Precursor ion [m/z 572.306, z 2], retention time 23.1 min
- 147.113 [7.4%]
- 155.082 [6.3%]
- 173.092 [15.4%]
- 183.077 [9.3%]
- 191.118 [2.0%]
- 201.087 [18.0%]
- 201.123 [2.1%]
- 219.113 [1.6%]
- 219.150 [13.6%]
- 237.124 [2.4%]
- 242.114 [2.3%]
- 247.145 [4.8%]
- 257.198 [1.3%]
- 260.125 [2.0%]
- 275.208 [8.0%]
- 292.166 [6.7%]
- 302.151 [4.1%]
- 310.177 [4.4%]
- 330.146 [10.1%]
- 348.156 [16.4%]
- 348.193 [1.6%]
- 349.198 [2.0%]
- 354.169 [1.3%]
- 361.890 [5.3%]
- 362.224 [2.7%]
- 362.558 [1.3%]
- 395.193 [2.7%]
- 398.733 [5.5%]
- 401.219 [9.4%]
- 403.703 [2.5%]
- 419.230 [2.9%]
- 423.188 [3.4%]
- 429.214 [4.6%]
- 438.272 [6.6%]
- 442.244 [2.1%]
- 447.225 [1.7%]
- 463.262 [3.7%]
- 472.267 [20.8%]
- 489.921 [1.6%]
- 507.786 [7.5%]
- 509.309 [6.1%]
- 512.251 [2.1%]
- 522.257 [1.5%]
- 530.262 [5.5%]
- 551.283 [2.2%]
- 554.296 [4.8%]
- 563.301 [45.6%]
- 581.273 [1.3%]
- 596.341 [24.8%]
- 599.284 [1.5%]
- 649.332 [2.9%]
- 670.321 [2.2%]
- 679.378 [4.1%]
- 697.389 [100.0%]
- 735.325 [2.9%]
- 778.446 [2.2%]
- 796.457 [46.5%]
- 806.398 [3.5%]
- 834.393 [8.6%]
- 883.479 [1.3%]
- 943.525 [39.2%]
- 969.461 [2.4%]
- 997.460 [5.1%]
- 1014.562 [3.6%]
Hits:
* EAFVTSAYKK (0.99)
Monoisotopic mass: 1142.5972 Da
Matched intensity: 84%
Backbone bonds with an ion: 9 of 9
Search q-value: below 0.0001
Fragment annotation:
- 147.113 [7.4%] y1
- 155.082 [6.3%] unassigned
- 173.092 [15.4%] a2
- 183.077 [9.3%] b2-H2O
- 191.118 [2.0%] AF-CO internal
- 201.087 [18.0%] b2
- 201.123 [2.1%] VT internal
- 219.113 [1.6%] AF internal
- 219.150 [13.6%] FV-CO internal
- 237.124 [2.4%] unassigned
- 242.114 [2.3%] TSA-H2O internal
- 247.145 [4.8%] FV internal
- 257.198 [1.3%] y2-H2O
- 260.125 [2.0%] TSA internal
- 275.208 [8.0%] y2
- 292.166 [6.7%] YK internal
- 302.151 [4.1%] unassigned
- 310.177 [4.4%] unassigned
- 330.146 [10.1%] b3-H2O
- 348.156 [16.4%] b3
- 348.193 [1.6%] FVT internal
- 349.198 [2.0%] y6^2
- 354.169 [1.3%] unassigned
- 361.890 [5.3%] unassigned
- 362.224 [2.7%] unassigned
- 362.558 [1.3%] unassigned
- 395.193 [2.7%] unassigned
- 398.733 [5.5%] y7^2
- 401.219 [9.4%] unassigned
- 403.703 [2.5%] unassigned
- 419.230 [2.9%] a4
- 423.188 [3.4%] TSAY internal
- 429.214 [4.6%] b4-H2O
- 438.272 [6.6%] y3
- 442.244 [2.1%] unassigned
- 447.225 [1.7%] b4
- 463.262 [3.7%] y8-H2O^2
- 472.267 [20.8%] y8^2
- 489.921 [1.6%] unassigned
- 507.786 [7.5%] y9^2
- 509.309 [6.1%] y4
- 512.251 [2.1%] unassigned
- 522.257 [1.5%] unassigned
- 530.262 [5.5%] b5-H2O
- 551.283 [2.2%] unassigned
- 554.296 [4.8%] unassigned
- 563.301 [45.6%] p-H2O^2
- 581.273 [1.3%] unassigned
- 596.341 [24.8%] y5
- 599.284 [1.5%] unassigned
- 649.332 [2.9%] unassigned
- 670.321 [2.2%] unassigned
- 679.378 [4.1%] y6-H2O
- 697.389 [100.0%] y6
- 735.325 [2.9%] unassigned
- 778.446 [2.2%] y7-H2O
- 796.457 [46.5%] y7
- 806.398 [3.5%] unassigned
- 834.393 [8.6%] unassigned
- 883.479 [1.3%] unassigned
- 943.525 [39.2%] y8
- 969.461 [2.4%] unassigned
- 997.460 [5.1%] unassigned
- 1014.562 [3.6%] y9

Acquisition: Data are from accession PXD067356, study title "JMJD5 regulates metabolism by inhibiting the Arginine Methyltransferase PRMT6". Organisms in this study: Homo sapiens and Mus musculus. The sample: genotype: JMJD5 catalytically dead mutant. Proteins were subjected to digestion with trypsin. Mass spectrometer: Orbitrap Fusion Lumos. Fragmentation method: HCD.